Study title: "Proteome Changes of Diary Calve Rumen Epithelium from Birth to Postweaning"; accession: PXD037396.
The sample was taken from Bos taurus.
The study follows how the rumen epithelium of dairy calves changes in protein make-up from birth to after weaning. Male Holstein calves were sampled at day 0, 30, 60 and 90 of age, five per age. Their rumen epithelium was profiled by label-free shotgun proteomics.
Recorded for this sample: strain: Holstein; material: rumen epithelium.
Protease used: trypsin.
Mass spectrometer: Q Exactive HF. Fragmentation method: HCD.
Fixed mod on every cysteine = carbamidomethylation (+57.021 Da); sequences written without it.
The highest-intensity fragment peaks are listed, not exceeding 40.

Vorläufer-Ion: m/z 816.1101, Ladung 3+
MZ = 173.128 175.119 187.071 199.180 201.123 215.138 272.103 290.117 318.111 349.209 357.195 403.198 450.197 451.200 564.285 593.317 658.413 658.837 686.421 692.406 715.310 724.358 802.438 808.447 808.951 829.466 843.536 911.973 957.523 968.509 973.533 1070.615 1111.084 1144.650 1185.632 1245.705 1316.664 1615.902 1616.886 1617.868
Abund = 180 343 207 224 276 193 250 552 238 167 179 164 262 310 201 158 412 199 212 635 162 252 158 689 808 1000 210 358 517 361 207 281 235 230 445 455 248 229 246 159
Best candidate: MGTLVSLEPSSVTSDVGKPVLTTK
ID confidence: 90%
Alternative assignments: none
Modifications: none; Molecular formula: C106H184N26O37S; Calculated monoisotopic mass: 2445.3036 Da; Error: +2.0 ppm; Matched intensity: 33%; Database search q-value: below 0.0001; From protein: Proteasome assembly chaperone 3 (PSMG3, Q2NKS3); Protein positions: 42-65; Neutral mass: 2445.308 Da; Order not fixed by the main ion series: M1-T3, V5-E8, P9-V12, S14-V16, G17-K18, P19-L21, T22-K24
Peak identities: b3-18 = 272.103, b3 = 290.117, y3 = 349.209, b4 = 403.198, y6 = 658.413, y16^2+ = 808.447, y16^2+ M+1 = 808.951, y8 = 843.536, y11 = 1144.650, y12 = 1245.705, y16 = 1615.902